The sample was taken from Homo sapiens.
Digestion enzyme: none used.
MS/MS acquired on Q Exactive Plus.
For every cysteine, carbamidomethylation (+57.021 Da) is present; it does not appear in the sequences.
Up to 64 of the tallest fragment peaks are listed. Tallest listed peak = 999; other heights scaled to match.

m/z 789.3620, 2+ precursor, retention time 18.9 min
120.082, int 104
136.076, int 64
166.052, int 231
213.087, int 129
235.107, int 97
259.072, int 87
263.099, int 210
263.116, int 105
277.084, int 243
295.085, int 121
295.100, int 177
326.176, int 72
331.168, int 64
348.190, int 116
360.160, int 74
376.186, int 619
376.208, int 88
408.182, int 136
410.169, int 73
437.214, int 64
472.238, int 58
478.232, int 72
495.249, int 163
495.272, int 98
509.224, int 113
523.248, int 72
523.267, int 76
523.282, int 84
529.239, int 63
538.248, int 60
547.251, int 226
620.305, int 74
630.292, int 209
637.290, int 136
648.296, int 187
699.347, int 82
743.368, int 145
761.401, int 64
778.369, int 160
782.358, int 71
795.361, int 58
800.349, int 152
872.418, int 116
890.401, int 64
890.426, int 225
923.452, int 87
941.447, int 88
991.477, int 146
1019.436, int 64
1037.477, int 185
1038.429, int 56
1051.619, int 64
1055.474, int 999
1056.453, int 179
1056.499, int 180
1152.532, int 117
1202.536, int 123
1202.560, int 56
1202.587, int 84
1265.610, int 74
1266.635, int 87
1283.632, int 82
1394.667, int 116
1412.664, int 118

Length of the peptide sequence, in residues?
Length: 13 residues.

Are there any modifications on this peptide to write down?
Yes. Modification(s): oxidation on M13.

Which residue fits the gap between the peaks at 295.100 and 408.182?
Observed 113.082, residue mass 113.084, matched to leucine or isoleucine (L/I).

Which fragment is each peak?
120.082: imm(F); 136.076: imm(Y); 166.052: y1; 235.107: a2; 263.099: b2; 277.084: y2-H2O; 295.100: y2; 348.190: a3; 376.186: b3; 408.182: y3; 472.238: int QTLE; 509.224: y4; 523.248: b4; 547.251: int PGTYQ; 620.305: b5; 637.290: y5; 648.296: int PGTYQT; 778.369: b7; 800.349: y6; 941.447: b8; 991.477: y9-CH4SO; 1037.477: y9-H2O; 1038.429: y9-NH3; 1055.474: y9; 1152.532: b10-H2O; 1202.536: y10; 1265.610: b11-H2O; 1283.632: b11; 1394.667: b12-H2O; 1412.664: b12

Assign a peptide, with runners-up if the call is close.
- FDIFPGTYQTLEM(ox) (confidence 99%)

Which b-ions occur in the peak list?
b2, b3, b4, b5, b7, b8, b11 and b12.

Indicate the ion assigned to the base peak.
Ion: y9. m/z: 1055.474. Corresponds to the last 9 residues (PGTYQTLEM), charge 1+.

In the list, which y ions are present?
y1, y2, y3, y4, y5, y6, y9 and y10.

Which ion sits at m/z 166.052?
The peak at m/z 166.052 comes from y1, that is, the last residue (M), charge 1+.